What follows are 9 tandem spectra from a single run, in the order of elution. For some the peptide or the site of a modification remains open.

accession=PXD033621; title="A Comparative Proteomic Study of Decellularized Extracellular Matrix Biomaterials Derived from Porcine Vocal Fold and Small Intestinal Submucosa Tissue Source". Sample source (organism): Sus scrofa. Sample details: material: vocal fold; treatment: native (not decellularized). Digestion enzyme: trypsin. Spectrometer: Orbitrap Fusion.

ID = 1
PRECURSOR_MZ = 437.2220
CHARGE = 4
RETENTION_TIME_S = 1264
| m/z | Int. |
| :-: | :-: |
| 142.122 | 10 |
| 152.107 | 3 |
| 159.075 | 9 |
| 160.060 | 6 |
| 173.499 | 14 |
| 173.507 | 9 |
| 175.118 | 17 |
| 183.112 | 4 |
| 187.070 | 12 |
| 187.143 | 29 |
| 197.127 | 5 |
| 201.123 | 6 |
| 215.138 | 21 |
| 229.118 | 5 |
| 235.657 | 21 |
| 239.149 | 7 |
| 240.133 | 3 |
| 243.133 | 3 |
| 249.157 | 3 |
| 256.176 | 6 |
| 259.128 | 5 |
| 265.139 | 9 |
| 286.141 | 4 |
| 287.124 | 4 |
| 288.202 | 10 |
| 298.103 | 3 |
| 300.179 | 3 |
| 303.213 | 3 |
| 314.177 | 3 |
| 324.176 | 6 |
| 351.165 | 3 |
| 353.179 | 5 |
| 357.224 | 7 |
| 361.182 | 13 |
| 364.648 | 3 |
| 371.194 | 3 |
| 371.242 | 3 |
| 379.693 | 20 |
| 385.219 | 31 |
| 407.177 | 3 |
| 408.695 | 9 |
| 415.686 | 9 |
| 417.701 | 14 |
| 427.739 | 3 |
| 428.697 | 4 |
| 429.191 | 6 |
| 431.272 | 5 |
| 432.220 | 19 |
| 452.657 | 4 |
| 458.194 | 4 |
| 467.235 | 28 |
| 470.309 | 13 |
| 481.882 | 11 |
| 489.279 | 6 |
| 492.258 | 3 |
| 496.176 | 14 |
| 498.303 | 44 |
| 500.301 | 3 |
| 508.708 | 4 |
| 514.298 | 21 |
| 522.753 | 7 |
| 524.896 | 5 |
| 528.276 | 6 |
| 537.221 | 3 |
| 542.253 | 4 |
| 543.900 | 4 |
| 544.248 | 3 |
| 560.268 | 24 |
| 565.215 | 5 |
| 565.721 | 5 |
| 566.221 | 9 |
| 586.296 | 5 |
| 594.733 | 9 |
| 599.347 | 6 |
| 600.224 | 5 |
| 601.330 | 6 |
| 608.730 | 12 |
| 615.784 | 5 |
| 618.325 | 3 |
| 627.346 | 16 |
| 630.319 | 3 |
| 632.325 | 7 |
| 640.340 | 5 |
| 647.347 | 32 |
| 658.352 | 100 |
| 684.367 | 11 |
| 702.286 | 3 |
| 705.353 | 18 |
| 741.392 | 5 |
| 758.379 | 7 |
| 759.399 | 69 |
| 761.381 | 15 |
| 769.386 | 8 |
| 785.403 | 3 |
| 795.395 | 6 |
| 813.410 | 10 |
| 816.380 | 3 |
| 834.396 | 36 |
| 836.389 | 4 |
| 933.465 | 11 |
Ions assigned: 175.118 [y1], 489.279 [y3], 618.325 [y4], 705.353 [y5], 353.179 [y5(2+)], 834.396 [y6], 417.701 [y6(2+)], 933.465 [y7], 467.235 [y7(2+)], 560.268 [y9(2+)], 256.176 [b2], 385.219 [b3], 498.303 [b4], 627.346 [b5], 314.177 [b5(2+)], 684.367 [b6], 813.410 [b7], 816.380 [y6-18], 408.695 [y6-18(2+)], 522.753 [y8-18(2+)], 615.784 [y10-18(2+)], 239.149 [b2-17], 795.395 [b7-18], 357.224 [a3], 470.309 [a4], 599.347 [a5], 286.141 [internal-GEV], 528.276 [internal-RELE]
ID: VRELEGEVESEQK(+58.01)R (confidence 45%)

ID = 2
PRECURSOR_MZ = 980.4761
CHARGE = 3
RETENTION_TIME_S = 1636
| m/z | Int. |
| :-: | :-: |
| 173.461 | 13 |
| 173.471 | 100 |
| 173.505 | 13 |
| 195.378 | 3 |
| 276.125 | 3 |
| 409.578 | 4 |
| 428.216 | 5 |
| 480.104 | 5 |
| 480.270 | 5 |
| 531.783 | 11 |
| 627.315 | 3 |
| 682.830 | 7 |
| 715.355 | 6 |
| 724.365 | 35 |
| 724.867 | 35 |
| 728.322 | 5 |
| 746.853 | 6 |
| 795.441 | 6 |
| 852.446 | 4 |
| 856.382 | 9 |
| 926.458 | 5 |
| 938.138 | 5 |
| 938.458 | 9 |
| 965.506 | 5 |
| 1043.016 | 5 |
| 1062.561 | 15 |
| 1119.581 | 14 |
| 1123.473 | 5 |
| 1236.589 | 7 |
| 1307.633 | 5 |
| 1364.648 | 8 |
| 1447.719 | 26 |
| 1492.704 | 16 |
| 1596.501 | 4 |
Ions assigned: 795.441 [y8], 965.506 [y10], 1062.561 [y11], 531.783 [y11(2+)], 1119.581 [y12], 1447.719 [y16], 724.365 [y16(2+)], 856.382 [b10], 1236.589 [b14], 1307.633 [b15], 1364.648 [b16], 682.830 [b16(2+)], 1492.704 [b17], 746.853 [b17(2+)], 715.355 [y16-18(2+)], 428.216 [internal-P(+15.99)GEK], 724.867 [y16(2+) iso1]
ID: GAP(+15.99)GEKGEGGPP(+15.99)GIAGQP(+15.99)GGTGPP(+15.99)GPP(+15.99)GPQGVK (confidence 30%)

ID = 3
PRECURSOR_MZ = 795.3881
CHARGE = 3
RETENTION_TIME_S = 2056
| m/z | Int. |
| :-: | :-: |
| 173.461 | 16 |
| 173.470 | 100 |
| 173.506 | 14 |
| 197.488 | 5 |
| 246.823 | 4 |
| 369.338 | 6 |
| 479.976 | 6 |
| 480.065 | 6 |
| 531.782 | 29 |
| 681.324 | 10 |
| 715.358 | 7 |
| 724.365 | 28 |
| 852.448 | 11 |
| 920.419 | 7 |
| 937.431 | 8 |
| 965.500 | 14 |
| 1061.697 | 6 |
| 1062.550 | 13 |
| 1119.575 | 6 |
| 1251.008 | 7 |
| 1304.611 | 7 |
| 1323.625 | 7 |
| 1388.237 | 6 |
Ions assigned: 852.448 [y9], 965.500 [y10], 1062.550 [y11], 531.782 [y11(2+)], 1119.575 [y12], 724.365 [y16(2+)], 681.324 [b8], 937.431 [b11], 715.358 [y16-18(2+)], 920.419 [b11-17]
ID: GEGGPP(+15.99)GIAGQP(+15.99)GGTGPP(+15.99)GPP(+15.99)GPQGVK (confidence 30%)

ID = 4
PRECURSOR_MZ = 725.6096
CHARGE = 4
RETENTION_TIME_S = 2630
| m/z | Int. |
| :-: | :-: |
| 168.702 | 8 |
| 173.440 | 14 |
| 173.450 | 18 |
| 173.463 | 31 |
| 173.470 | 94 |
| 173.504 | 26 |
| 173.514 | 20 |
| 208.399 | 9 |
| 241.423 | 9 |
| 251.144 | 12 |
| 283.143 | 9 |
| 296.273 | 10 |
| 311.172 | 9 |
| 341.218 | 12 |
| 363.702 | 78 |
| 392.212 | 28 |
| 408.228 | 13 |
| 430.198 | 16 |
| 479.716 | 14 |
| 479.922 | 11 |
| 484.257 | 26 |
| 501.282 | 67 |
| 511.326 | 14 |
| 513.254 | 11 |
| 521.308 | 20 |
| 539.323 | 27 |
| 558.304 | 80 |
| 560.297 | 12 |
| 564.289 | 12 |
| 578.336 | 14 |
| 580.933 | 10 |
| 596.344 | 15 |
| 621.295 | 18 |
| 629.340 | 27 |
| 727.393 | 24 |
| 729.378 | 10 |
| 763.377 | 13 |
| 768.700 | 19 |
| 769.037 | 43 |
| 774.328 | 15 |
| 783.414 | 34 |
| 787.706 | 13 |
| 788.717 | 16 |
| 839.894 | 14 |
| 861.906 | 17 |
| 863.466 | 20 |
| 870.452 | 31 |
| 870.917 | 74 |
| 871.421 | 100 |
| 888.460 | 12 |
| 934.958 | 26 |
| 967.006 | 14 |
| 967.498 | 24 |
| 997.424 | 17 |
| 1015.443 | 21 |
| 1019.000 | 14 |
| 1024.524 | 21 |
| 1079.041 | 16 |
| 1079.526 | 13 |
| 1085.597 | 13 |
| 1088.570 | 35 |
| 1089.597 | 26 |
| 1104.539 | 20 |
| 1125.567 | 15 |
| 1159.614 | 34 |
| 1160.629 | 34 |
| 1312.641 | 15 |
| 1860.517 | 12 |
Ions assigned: -
ID: unidentified

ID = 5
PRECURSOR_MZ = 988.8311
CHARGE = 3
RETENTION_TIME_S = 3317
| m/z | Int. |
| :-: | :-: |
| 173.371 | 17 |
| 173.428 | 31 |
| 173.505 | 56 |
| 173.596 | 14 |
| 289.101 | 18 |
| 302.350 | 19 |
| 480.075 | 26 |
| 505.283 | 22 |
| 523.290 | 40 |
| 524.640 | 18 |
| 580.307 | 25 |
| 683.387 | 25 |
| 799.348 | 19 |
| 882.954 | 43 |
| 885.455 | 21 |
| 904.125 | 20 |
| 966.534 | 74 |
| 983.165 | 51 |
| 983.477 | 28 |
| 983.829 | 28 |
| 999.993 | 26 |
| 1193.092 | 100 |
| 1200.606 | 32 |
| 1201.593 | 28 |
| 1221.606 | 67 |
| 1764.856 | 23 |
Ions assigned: 683.387 [y7], 966.534 [y10], 1764.856 [y19], 882.954 [y19(2+)], 1193.092 [y26(2+)], 1221.606 [y27(2+)], 523.290 [b6], 580.307 [b7], 1200.606 [b14], 999.993 [b23(2+)], 505.283 [b6-18], 983.165 [precursor-17(3+)]
ID: GPTGPIGPP(+15.99)GPAGQPGDKGESGAP(+15.99)GLP(+15.99)GIAGPR (confidence 30%)

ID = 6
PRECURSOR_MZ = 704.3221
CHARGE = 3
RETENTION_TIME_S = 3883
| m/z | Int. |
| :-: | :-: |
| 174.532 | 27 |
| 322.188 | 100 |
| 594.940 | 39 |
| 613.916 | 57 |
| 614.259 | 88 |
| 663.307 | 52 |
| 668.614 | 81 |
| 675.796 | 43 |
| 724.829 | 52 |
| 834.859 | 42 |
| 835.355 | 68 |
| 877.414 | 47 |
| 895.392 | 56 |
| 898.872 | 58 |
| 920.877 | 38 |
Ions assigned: 322.188 [y2], 663.307 [y5], 877.414 [y7], 834.859 [y13(2+)], 724.829 [b12(2+)], 895.392 [b15(2+)], 835.355 [y13(2+) iso1]
ID: LSELHC(+58.01)DQLHVDPEN(+0.98)FR (confidence 80%)

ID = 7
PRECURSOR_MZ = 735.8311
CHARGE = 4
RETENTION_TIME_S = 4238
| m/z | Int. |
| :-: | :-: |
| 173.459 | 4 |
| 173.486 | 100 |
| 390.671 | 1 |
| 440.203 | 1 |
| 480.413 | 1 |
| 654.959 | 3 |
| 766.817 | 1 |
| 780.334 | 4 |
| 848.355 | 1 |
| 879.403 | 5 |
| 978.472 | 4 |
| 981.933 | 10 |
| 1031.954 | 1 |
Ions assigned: 766.817 [y15(2+)], 848.355 [y16(2+)], 981.933 [y19(2+)], 654.959 [y19(3+)], 780.334 [b7], 390.671 [b7(2+)], 879.403 [b8], 440.203 [b8(2+)], 978.472 [b9]
ID: HVN(+0.98)GQDQVVPGLYAC(+58.01)GEAAC(+58.01)ASVHGANR (confidence 50%)

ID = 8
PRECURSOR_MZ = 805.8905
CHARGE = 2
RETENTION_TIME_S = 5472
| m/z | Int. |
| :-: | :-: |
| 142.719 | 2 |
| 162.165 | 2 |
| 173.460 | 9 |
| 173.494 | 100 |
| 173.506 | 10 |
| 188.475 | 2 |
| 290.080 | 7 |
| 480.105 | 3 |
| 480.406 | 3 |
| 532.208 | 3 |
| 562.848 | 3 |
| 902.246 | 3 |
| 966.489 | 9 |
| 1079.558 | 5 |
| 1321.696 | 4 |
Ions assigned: 966.489 [y8], 1321.696 [y11], 290.080 [b2], 532.208 [b4]
ID: C(+58.01)QLEIN(+0.98)FNTLQTK (confidence 40%) / C(+58.01)QLEINFN(+0.98)TLQTK (confidence 40%) / C(+58.01)QLEINFNTLQ(+0.98)TK (confidence 5%)
Same sequence; the site is what is uncertain.

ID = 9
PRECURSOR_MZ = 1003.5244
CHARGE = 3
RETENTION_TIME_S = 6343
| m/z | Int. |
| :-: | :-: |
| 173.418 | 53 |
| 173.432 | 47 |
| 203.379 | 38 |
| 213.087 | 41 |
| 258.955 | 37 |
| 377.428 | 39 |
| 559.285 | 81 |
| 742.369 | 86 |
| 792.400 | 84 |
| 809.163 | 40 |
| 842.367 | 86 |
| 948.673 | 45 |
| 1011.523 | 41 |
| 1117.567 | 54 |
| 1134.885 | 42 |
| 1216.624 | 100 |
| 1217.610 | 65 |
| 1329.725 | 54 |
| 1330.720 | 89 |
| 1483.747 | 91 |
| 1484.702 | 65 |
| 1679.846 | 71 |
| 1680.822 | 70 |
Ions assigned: 842.367 [y9], 1483.747 [y15], 742.369 [y15(2+)], 1679.846 [y17], 792.400 [b8], 1117.567 [b11], 559.285 [b11(2+)], 1216.624 [b12], 1329.725 [b13], 213.087 [internal-PD]
ID: HIADLAGNPDLVLPVPAFNVIN(+0.98)GGSHAGNK (confidence 30%) / HIADLAGNPDLVLPVPAFNVINGGSHAGN(+0.98)K (confidence 15%)
Same sequence; the site is what is uncertain.